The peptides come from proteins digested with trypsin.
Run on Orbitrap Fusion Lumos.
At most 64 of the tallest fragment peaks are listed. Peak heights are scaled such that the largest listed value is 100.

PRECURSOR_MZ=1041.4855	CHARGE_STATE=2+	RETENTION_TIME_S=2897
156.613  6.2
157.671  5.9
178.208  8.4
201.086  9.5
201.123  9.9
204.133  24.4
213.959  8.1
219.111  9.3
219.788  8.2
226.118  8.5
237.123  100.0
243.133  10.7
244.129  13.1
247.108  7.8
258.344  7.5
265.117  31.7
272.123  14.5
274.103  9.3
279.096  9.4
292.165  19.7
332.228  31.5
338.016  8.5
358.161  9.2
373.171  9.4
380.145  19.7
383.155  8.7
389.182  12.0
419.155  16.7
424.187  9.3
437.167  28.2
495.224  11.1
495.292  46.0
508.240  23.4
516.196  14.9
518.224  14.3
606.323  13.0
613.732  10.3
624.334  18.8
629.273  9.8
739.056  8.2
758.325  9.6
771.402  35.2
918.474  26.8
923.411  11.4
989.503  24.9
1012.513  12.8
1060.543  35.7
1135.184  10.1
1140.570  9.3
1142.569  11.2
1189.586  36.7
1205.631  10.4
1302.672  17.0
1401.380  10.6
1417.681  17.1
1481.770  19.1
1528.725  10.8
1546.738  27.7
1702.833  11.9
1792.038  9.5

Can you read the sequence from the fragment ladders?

Since the precursor at m/z 1041.4855 has charge 2+, its neutral mass is 2080.956 Da.

The y series goes from the C-terminus, and its starting value is water plus a proton (19.018):
y2 204.133: +185.115 = possibly G + K (order not shown)
y3 332.228: +128.095 = K
y4 495.292: +163.064 = Y
y5 624.334: +129.042 = E
y6 771.402: +147.068 = F
y7 918.474: +147.072 = F
y8 989.503: +71.029 = A
y9 1060.543: +71.040 = A
y10 1189.586: +129.043 = E
y11 1302.672: +113.086 = L/I
y13 1546.738: +244.066 = possibly D + E (order not shown)
y 1702.833: +156.095 = possibly R, or G + V (order not shown)
Gap from the last y ion to MH+: 379.13 = a gap, left open

b series | from N-terminus | start H+ (1.007):
b2 265.117: +264.110 = possibly T + Y (order not shown)
b3 380.145: +115.028 = D
b4 437.167: +57.022 = G

Joining the ladders at b 437.167 and y 1546.738: 99.07 = V

So far the sequence reads {264.110}DGV{244.066}LEAAFFEYK{185.115}, with masses in place of the unread parts. Read L as L or I.

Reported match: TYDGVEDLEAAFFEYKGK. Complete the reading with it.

The gap of 264.110 is TY, calculated 264.111.
The gap of 244.066 is ED, calculated 244.070.
The gap of 185.115 is GK, calculated 185.116.
Peptide mass: 2080.963 Da (calculated).

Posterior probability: 0.99
Peak assignments: 204.133 y2 | 332.228 y3 | 495.292 y4 | 624.334 y5 | 771.402 y6 | 918.474 y7 | 989.503 y8 | 1060.543 y9 | 1189.586 y10 | 1302.672 y11 | 1546.738 y13 | 1702.833 y15 | 265.117 b2 | 380.145 b3 | 437.167 b4 | 606.323 y5-H2O | 1528.725 y13-H2O | 247.108 b2-H2O | 419.155 b4-H2O | 518.224 b5-H2O | 237.123 a2 | 201.086 EA internal | 219.111 AF internal | 243.133 LE internal | 272.123 DGV internal | 279.096 YD internal | 292.165 YK internal | 358.161 EDL internal | 424.187 FFE internal | 495.224 AFFE internal
Looks chimeric with: DGTLLVLEVQSHIGENTVR (2+), giving 274.103 b3 | 1012.513 y9 | 1140.570 y10 | 1481.770 y13